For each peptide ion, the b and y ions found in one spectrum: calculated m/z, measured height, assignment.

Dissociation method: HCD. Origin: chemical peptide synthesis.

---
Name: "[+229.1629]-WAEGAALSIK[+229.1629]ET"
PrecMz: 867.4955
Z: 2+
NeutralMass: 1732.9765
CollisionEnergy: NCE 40
mzs: [416.250, 487.287, 606.366, 616.329, 673.351, 719.450, 743.445, 744.388, 806.482, 807.966, 815.425, 919.566, 928.509, 990.603, 1015.541, 1061.640, 1118.662, 1128.625, 1247.704, 1318.742]
intensities: [1000, 560, 480, 530, 410, 200, 110, 680, 300, 70, 670, 130, 310, 110, 260, 40, 90, 80, 70, 100]
ion: ["b1", "b2", "y3", "b3", "b4", "y4", "b10++", "b5", "y5", "b11++", "b6", "y6", "b7", "y7", "b8", "y8", "y9", "b9", "y10", "y11"]

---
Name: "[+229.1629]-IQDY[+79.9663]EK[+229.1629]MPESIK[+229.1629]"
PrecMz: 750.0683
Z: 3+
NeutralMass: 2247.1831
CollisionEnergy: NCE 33
mzs: [343.254, 376.276, 401.747, 471.313, 489.360, 576.392, 586.340, 645.896, 658.339, 705.434, 723.859, 772.385, 802.487, 829.369, 831.933, 836.907, 880.423, 889.446, 933.528, 936.965, 953.475, 958.412]
intensities: [420, 380, 70, 160, 100, 290, 540, 300, 420, 70, 930, 30, 1000, 30, 510, 210, 50, 100, 140, 40, 30, 100]
ion: ["b1", "y1", "y5++", "b2", "y2", "y3", "b3", "y7++", "b6++", "y4", "b7++", "b8++", "y5", "b4", "y9++", "b9++", "b10++", "y10++", "y6", "b11++", "y11++", "b5"]

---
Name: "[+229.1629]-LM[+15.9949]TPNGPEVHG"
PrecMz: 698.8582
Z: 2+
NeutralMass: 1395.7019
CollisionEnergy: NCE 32
mzs: [213.098, 312.167, 343.254, 490.290, 538.262, 591.337, 595.283, 661.342, 802.433, 806.379, 859.455, 907.427, 1085.550, 1184.618]
intensities: [1000, 160, 80, 60, 50, 220, 130, 130, 120, 60, 180, 10, 300, 280]
ion: ["y2", "y3", "b1", "b2", "y5", "b3", "y6", "b10++", "b5", "y8", "b6", "y9", "b8", "b9"]

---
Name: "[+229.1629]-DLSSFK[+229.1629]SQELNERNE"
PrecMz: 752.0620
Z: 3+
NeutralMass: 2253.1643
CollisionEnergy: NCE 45
mzs: [148.060, 262.103, 345.197, 418.204, 458.281, 545.313, 547.247, 568.839, 612.355, 632.345, 661.290, 676.385, 740.906, 774.374, 779.414, 797.448, 854.470, 903.417, 918.991, 1031.475, 1118.507]
intensities: [100, 50, 1000, 290, 260, 260, 60, 190, 90, 240, 70, 160, 210, 170, 120, 50, 40, 60, 30, 40, 110]
ion: ["y1", "y2", "b1", "y3", "b2", "b3", "y4", "b6++", "b7++", "b4", "y5", "b8++", "b9++", "y6", "b5", "b10++", "b11++", "y7", "b12++", "y8", "y9"]

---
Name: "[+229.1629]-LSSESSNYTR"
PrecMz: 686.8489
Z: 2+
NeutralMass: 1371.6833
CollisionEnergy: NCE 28
mzs: [175.119, 276.167, 343.254, 430.286, 439.230, 517.318, 640.305, 646.361, 727.337, 733.393, 820.425, 856.380, 934.468, 943.412, 1030.444, 1097.531, 1198.579]
intensities: [750, 110, 1000, 270, 90, 110, 120, 620, 570, 180, 180, 70, 380, 190, 690, 190, 260]
ion: ["y1", "y2", "b1", "b2", "y3", "b3", "y5", "b4", "y6", "b5", "b6", "y7", "b7", "y8", "y9", "b8", "b9"]

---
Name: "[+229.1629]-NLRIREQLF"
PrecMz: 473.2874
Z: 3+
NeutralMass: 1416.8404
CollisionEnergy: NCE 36
mzs: [166.086, 279.170, 307.203, 344.213, 363.745, 441.795, 457.297, 506.317, 570.346, 613.398, 805.457]
intensities: [533, 93, 173, 280, 53, 67, 147, 1000, 160, 93, 147]
ion: ["y1", "y2", "b3++", "b1", "b4++", "b5++", "b2", "b6++", "b7++", "b3", "y6"]

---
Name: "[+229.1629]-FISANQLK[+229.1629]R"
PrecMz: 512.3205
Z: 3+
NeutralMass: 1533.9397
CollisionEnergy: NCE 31
mzs: [175.119, 266.692, 323.234, 377.239, 387.263, 444.285, 479.803, 490.323, 523.319, 532.377, 577.355, 579.861, 645.461, 648.392, 680.921, 762.435, 773.519, 887.562, 890.493, 958.600, 1003.577, 1045.632, 1158.716]
intensities: [730, 30, 70, 330, 100, 50, 90, 370, 340, 40, 390, 720, 30, 440, 1000, 280, 20, 30, 180, 20, 60, 70, 30]
ion: ["y1", "y2++", "y3++", "b1", "y4++", "y5++", "y6++", "b2", "y7++", "y2", "b3", "y8++", "y3", "b4", "b8++", "b5", "y4", "y5", "b6", "y6", "b7", "y7", "y8"]

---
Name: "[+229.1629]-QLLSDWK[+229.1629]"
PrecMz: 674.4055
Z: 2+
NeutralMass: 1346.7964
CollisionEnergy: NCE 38
mzs: [358.229, 376.276, 471.313, 562.355, 584.397, 671.429, 677.382, 764.414, 786.456, 877.498, 972.535, 990.582]
intensities: [870, 320, 550, 1000, 330, 140, 120, 320, 620, 220, 50, 200]
ion: ["b1", "y1", "b2", "y2", "b3", "b4", "y3", "y4", "b5", "y5", "b6", "y6"]

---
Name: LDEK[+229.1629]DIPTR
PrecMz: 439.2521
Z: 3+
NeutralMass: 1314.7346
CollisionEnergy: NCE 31
mzs: [175.119, 187.113, 229.118, 276.167, 358.161, 358.213, 373.219, 415.727, 479.798, 486.303, 544.319, 601.330, 601.833, 715.419, 830.446]
intensities: [390, 50, 200, 30, 30, 30, 1000, 60, 180, 320, 370, 160, 520, 50, 220]
ion: ["y1", "y3++", "b2", "y2", "b3", "b4++", "y3", "b5++", "y6++", "y4", "y7++", "y5", "y8++", "b4", "b5"]

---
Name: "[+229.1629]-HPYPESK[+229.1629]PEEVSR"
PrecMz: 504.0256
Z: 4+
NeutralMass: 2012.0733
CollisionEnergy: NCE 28
mzs: [232.645, 314.176, 358.682, 361.219, 367.229, 427.224, 433.248, 462.919, 464.282, 490.262, 537.311, 549.624, 580.827, 619.305, 627.345, 645.349, 649.369, 693.875, 716.357, 775.407]
intensities: [20, 150, 50, 10, 320, 20, 40, 520, 20, 20, 20, 60, 120, 10, 180, 70, 20, 1000, 90, 10]
ion: ["b2++", "b3++", "y6++", "y3", "b1", "b5++", "b7+++", "y10+++", "b2", "y4", "y7++", "y12+++", "y8++", "y5", "b3", "y9++", "b7++", "y10++", "y6", "y11++"]